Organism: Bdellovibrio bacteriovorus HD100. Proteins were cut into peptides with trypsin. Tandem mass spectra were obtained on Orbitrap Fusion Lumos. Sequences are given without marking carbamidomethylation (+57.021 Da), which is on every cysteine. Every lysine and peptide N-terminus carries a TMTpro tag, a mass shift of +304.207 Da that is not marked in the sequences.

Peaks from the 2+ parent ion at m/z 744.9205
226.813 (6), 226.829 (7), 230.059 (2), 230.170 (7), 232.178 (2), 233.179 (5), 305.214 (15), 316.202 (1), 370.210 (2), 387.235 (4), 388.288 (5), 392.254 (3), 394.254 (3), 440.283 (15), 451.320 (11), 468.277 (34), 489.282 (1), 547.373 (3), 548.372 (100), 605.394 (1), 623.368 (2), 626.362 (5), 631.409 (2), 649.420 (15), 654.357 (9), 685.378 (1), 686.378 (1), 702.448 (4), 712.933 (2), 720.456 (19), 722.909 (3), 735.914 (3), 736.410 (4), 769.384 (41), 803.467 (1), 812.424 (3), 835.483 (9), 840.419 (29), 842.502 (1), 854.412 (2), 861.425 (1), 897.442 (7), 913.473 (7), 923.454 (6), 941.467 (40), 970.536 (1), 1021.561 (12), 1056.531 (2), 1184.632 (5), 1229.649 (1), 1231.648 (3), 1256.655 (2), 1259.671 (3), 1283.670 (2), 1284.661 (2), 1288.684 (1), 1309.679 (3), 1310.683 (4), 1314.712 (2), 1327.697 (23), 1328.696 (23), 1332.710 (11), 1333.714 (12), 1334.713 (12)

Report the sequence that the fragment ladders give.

Precursor neutral mass is 1487.826 Da (m/z 744.9205, charge state 2+).

Reading from the C-terminal end, the y series starts at water plus a proton (19.018):
y1 451.320: +432.302 = K(+304.21)
y2 548.372: +97.052 = P
y3 649.420: +101.048 = T
y4 720.456: +71.036 = A
y5 835.483: +115.027 = D
y6 1021.561: +186.078 = W
Last y -> MH+ (whole peptide): 467.27 = Y with the terminal +304.21

The b series is read from the N-terminus and starts from a proton (1.007):
b1 468.277: +467.270 = Y with the terminal +304.21
b2 654.357: +186.080 = W
b3 769.384: +115.027 = D
b4 840.419: +71.035 = A
b5 941.467: +101.048 = T
Last b ion to MH+ minus water: 529.36 = a gap that could be K(+304.21) + P

Sequence matched: YWDATPK (theoretical mass 1487.827 Da).

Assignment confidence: very strong
Annotated peaks:
305.214 cleaved tag
440.283 a1
451.320 y1
468.277 b1
548.372 y2
626.362 a2
631.409 y3-H2O
649.420 y3
654.357 b2
702.448 y4-H2O
720.456 y4
735.914 precursor-H2O 2+
736.410 precursor-NH3 2+
769.384 b3
812.424 a4
835.483 y5
840.419 b4
913.473 a5
923.454 b5-H2O
941.467 b5
1021.561 y6